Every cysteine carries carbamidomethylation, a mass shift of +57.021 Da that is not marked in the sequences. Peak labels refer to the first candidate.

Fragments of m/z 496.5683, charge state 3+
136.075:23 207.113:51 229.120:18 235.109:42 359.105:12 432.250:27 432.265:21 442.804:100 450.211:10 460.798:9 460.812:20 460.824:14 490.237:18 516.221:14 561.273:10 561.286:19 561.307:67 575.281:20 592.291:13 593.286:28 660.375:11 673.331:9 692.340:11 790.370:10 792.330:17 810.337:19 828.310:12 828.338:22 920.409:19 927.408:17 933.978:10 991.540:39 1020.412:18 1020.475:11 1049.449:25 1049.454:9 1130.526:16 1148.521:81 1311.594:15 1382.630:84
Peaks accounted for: y(4) (432.265) | y(5) (561.307) | y(6) (660.375) | b(8) (828.338) | b(9) (927.408)
Possible identities:
1) NMVHGSDSVESAVR 60%

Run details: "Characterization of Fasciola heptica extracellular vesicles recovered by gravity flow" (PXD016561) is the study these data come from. Species sampled: Fasciola hepatica. Recorded for this sample: material: extracellular vesicles from excretory-secretory products; time: adult stage, 5 h culture; extract: gravity flow dialysis isolation. Proteolysis: trypsin.